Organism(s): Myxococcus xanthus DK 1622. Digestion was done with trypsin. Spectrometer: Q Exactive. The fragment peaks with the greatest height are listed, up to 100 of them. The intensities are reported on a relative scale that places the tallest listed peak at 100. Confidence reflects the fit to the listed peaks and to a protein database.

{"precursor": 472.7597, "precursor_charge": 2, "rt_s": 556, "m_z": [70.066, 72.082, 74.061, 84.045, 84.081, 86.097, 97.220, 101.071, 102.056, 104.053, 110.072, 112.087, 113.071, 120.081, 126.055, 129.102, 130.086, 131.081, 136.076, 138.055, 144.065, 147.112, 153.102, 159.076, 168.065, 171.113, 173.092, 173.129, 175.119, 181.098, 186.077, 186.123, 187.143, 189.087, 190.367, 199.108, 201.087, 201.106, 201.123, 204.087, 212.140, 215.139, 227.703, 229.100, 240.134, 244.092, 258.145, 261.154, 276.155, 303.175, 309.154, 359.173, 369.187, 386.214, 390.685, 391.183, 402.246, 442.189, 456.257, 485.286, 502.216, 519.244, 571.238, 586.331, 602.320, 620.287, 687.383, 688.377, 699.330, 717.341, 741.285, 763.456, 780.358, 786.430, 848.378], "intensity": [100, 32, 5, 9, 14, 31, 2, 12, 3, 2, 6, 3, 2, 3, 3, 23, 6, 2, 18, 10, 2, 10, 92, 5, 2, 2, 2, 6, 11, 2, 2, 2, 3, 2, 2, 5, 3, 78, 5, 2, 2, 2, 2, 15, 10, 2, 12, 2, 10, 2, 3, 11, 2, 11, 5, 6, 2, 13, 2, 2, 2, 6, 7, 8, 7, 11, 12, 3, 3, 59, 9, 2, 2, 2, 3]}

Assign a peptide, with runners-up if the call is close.
GTVTTVPNR
Confidence: 0.99

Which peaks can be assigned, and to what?
immonium P at 70.066, immonium V at 72.082, immonium T at 74.061, immonium R-NH3 at 112.087, a2 at 131.081, b2 at 159.076, y1 at 175.119, b3-H2O at 240.134, b3 at 258.145, y3-NH3 at 369.187, y3 at 386.214, y4 at 485.286, y5 at 586.331, y6 at 687.383

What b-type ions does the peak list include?
b2 and b3.

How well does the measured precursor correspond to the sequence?
A theoretical m/z of 472.7616 puts the error at -4.1 ppm.

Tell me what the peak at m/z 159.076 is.
m/z 159.076 corresponds to b2, i.e. the first 2 residues (GT), charge 1+.

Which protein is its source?
Small ribosomal subunit protein uS4A (rpsD1, Q1D749), residues 182 to 190.